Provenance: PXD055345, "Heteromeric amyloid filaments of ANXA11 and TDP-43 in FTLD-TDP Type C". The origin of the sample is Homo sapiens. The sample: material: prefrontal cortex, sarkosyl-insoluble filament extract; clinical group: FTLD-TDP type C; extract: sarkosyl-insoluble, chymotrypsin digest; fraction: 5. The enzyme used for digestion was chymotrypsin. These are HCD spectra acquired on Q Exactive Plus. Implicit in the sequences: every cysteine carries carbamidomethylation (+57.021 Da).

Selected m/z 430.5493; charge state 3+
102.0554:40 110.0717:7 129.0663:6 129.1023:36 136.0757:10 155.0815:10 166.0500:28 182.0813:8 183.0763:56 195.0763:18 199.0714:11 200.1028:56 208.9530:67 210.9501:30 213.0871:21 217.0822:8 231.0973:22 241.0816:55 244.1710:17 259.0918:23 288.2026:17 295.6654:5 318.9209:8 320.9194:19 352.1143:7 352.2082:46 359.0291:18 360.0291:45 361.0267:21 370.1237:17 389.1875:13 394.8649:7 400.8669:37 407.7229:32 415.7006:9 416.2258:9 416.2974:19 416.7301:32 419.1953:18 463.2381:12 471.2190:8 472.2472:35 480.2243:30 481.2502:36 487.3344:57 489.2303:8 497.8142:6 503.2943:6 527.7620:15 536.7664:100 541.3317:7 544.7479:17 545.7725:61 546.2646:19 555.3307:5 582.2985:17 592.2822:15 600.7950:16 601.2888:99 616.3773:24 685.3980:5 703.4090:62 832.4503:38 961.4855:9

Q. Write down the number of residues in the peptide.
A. The peptide is 11 residues long.

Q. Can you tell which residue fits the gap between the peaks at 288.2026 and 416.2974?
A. Gap of 128.0948 observed, consistent with residue mass 128.0950 for lysine (K).

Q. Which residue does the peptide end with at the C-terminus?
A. Leucine or isoleucine, i.e. L/I.

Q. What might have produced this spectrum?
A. AQEEESEAKRL
ID confidence: very strong

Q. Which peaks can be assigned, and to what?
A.
- 288.2026: y2+
- 416.2974: y3+
- 487.3344: y4+
- 244.1710: y4++
- 616.3773: y5+
- 703.4090: y6+
- 352.2082: y6++
- 832.4503: y7+
- 416.7301: y7++
- 961.4855: y8+
- 481.2502: y8++
- 545.7725: y9++
- 200.1028: b2+
- 685.3980: y6-H2O+
- 407.7229: y7-H2O++
- 472.2472: y8-H2O++
- 536.7664: y9-H2O++
- 600.7950: y10-H2O++
- 601.2888: y10-NH3++
- 183.0763: b2-NH3+
- 199.0714: int ES-H2O
- 217.0822: int ES
- 231.0973: int EE-CO
- 241.0816: int EE-H2O
- 259.0918: int EE
- 102.0554: imm. E

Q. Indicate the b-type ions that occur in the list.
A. b2.

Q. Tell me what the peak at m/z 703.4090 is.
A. The peak at m/z 703.4090 is y6+: the last 6 residues (SEAKRL), charge 1+.

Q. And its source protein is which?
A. Pescadillo homolog (PES1, O00541), residues 525 to 535.

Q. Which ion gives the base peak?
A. Peak at m/z 536.7664, assigned y9-H2O++: the last 9 residues (EEESEAKRL), charge 2+ after loss of water.